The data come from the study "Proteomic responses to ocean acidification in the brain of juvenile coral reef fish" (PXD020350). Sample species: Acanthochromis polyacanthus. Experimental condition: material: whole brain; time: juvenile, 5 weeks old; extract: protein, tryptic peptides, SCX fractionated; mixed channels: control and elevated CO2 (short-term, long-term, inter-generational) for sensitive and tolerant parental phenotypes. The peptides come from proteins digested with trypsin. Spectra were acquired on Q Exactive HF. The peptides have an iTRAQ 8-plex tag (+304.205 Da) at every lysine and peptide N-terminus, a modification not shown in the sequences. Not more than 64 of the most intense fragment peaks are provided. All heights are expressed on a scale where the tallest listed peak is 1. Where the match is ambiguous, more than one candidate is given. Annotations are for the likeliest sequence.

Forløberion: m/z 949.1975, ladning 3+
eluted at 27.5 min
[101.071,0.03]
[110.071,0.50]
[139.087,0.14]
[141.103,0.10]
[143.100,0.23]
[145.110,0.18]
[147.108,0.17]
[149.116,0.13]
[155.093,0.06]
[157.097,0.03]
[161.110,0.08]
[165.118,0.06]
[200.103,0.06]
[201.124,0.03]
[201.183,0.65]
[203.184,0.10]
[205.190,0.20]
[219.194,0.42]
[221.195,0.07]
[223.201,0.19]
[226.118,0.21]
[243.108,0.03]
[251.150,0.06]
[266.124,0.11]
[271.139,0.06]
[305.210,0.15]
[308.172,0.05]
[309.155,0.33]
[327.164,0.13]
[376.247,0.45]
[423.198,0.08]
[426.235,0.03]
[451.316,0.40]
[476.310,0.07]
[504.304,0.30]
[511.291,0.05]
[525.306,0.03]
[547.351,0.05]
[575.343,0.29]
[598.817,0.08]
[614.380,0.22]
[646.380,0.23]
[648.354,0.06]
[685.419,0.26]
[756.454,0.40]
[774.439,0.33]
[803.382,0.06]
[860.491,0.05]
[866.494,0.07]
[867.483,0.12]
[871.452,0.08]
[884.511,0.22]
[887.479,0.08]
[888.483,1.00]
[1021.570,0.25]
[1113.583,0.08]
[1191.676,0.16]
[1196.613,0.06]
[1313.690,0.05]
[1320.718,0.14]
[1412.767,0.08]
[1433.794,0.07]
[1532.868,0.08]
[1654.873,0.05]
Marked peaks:
m/z 101.071: Q immonium
m/z 110.071: H immonium
m/z 200.103: int QA
m/z 201.124: int TV
m/z 226.118: int PQ
m/z 243.108: int QN
m/z 251.150: int LH
m/z 266.124: int HQ
m/z 271.139: int QAA
m/z 305.210: cleaved tag
m/z 308.172: int GLH
m/z 309.155: int PQT-H2O
m/z 327.164: int PQT
m/z 376.247: b1
m/z 426.235: int PQTV
m/z 451.316: y1
m/z 476.310: a2
m/z 504.304: b2
m/z 511.291: y6++
m/z 547.351: a3
m/z 575.343: b3
m/z 614.380: y2
m/z 646.380: b4
m/z 685.419: y3
m/z 756.454: y4
m/z 774.439: b5
m/z 860.491: a6
m/z 867.483: y5-NH3
m/z 871.452: b6-NH3
m/z 884.511: y5
m/z 888.483: b6
m/z 1021.570: y6
m/z 1113.583: b8
m/z 1191.676: y8
m/z 1320.718: y9
m/z 1412.767: b11
m/z 1433.794: y10
m/z 1532.868: y11
Best hit: AQAAQNPQTVVIEGLHQAAYK (very high, 99%)
Molecular formula: C112[13C]14H205N35[15N]2O37
Precursor error: -0.0 ppm
Backbone bonds with an ion: 17 of 20
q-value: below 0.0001
From protein: Ubiquinol-cytochrome c reductase core protein 2b (A0A3Q1GZ43)
Location: 158-178
Observed mass: 2844.571 Da